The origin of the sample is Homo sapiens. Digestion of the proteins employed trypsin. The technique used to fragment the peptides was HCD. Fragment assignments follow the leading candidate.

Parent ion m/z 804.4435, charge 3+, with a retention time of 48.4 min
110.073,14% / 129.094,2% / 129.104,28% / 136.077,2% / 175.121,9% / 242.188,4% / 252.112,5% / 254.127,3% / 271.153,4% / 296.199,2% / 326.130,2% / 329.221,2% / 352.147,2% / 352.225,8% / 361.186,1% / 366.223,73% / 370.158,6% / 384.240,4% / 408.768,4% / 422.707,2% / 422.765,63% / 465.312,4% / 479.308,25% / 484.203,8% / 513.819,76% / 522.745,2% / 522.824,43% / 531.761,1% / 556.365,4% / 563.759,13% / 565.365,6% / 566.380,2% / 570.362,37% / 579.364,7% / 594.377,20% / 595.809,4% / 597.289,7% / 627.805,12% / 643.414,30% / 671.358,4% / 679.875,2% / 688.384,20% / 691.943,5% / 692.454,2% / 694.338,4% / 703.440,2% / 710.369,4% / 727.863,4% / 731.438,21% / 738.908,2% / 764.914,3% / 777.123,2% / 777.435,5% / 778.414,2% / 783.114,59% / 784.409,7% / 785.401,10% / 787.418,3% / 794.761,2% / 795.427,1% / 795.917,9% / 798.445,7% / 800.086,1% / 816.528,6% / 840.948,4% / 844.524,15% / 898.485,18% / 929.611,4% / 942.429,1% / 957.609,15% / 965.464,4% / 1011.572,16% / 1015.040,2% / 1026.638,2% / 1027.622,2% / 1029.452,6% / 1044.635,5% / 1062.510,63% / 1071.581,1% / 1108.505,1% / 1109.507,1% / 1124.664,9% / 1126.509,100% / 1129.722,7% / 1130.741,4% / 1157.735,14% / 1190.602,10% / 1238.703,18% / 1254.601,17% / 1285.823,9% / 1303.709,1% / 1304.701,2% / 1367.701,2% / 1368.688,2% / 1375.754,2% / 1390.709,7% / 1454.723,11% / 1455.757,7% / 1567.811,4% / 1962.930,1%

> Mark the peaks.
175.121 is y1+ | 361.186 is y3+ | 694.338 is y5+ | 942.429 is y7+ | 1029.452 is y8+ | 1126.509 is y9+ | 563.759 is y9++ | 1254.601 is y10+ | 627.805 is y10++ | 1367.701 is y11+ | 1454.723 is y12+ | 727.863 is y12++ | 1567.811 is y13+ | 784.409 is y13++ | 840.948 is y14++ | 271.153 is b2+ | 384.240 is b3+ | 594.377 is b5+ | 731.438 is b6+ | 366.223 is b6++ | 844.524 is b7+ | 422.765 is b7++ | 957.609 is b8+ | 479.308 is b8++ | 1044.635 is b9+ | 522.824 is b9++ | 1157.735 is b10+ | 579.364 is b10++ | 1285.823 is b11+ | 643.414 is b11++ | 691.943 is b12++ | 1062.510 is y9-CH4SO+ | 1108.505 is y9-H2O+ | 531.761 is y9-CH4SO++ | 1190.602 is y10-CH4SO+ | 595.809 is y10-CH4SO++ | 254.127 is b2-NH3+ | 1026.638 is b9-H2O+ | 1027.622 is b9-NH3+ | 513.819 is b9-H2O++ | 570.362 is b10-H2O++ | 566.380 is a5+ | 703.440 is a6+ | 816.528 is a7+ | 929.611 is a8+ | 783.114 is prec-CH4SO+++ | 798.445 is prec-H2O+++ | 242.188 is internal-IK | 329.221 is internal-SIK | 110.073 is immonium H | 1109.507 is y9-H2O+ iso1

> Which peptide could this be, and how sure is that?
NRIPLHIISIKPSTM[Oxidation]WFGER, probability 99%